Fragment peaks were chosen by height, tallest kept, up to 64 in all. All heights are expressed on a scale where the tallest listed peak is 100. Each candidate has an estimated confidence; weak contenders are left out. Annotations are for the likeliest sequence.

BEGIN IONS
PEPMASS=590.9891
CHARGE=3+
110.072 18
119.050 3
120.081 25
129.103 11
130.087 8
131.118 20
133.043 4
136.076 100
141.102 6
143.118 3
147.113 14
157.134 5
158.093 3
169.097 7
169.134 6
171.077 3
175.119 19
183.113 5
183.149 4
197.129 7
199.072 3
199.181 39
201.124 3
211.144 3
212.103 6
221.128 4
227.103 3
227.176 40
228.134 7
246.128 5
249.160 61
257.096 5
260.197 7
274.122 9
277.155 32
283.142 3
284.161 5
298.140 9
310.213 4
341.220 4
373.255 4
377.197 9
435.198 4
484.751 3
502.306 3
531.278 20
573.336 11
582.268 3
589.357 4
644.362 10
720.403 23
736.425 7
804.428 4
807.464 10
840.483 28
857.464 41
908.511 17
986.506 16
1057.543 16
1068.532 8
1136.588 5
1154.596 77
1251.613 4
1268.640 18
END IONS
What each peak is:
y1 +R: 175.119
y3 +VV: 373.255
y5 +AE: 573.336
y6 +F: 720.403
y7 +H: 857.464
y8 +E: 986.506
y9 +A: 1057.543
y10 +P: 1154.596
y11 +N: 1268.640
b2 +YL: 277.155
y1-NH3: 158.093
y8-H2O^2: 484.751
y10-H2O: 1136.588
y11-NH3: 1251.613
a2: 249.160
PA-CO internal: 141.102
PA internal: 169.097
LL-CO internal: 199.181
NP internal: 212.103
LL internal: 227.176
LN internal: 228.134
NPA internal: 283.142
PAE internal: 298.140
LLN internal: 341.220
PAEH internal: 435.198
PAEHF internal: 582.268
imm(H): 110.072
imm(F): 120.081
imm(Y): 136.076
Possible peptides: {"YLLLNPAEHFAEVVR": "99%"}
PTMs: none | Share of listed intensity explained: 70% | Cleavages seen: 10 of 14 | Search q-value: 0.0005 | Observed mass: 1769.945 Da | Residues whose order the peaks leave open: Y1-L2, A11-E12

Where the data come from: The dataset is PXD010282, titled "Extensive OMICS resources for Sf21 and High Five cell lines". Species listed for the study: Spodoptera frugiperda and Trichoplusia ni. Sample details: strain: Sf21; material: cells; extract: tryptic peptides, high pH reversed-phase prefractionated; method: MaxQuant Andromeda peak list, HCD FTMS. Digestion enzyme: trypsin. The software merged each recognised isotope cluster into one peak at charge 1.